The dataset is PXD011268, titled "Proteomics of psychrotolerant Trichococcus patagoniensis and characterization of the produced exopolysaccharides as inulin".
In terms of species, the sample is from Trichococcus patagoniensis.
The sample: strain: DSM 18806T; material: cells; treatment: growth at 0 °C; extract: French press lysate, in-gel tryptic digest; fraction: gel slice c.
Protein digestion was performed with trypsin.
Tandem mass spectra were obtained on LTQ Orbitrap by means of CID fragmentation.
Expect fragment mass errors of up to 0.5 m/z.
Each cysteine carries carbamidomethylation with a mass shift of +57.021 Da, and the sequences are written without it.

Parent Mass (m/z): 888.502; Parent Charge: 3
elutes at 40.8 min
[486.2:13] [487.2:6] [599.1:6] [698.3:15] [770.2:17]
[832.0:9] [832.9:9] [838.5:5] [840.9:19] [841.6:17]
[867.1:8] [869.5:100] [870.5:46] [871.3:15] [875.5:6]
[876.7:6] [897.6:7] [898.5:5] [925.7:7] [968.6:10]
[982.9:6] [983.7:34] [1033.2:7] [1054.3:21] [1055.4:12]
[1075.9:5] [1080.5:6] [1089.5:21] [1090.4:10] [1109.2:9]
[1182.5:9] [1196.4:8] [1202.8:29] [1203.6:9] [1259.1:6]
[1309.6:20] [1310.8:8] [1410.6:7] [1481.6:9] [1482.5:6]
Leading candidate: ARAAAESIVPNTTGAAKAIGDVLPELK (very high)
Calculated monoisotopic mass: 2662.4654 Da
Matched intensity: 58%
Order taken from the database: A1-I8, P10-N11, T12-A15, A18-I19, G20-D21, P24-E25
Assigned peaks:
| m/z | ion |
|---|---|
| 486.2 | y4 |
| 698.3 | y6 |
| 770.2 | b8 |
| 832.0 | b18-H2O 2+ |
| 869.5 | b9 |
| 897.6 | b19 2+ |
| 983.7 | b21 2+ or y9 |
| 1033.2 | b22 2+ |
| 1054.3 | y10 |
| 1055.4 | y10 isotope |
| 1080.5 | b11 |
| 1089.5 | b23 2+ |
| 1182.5 | y11 |
| 1202.8 | b25 2+ |
| 1259.1 | b26 2+ |
| 1410.6 | b15 |
| 1481.6 | b16 |
| 1482.5 | b16 isotope |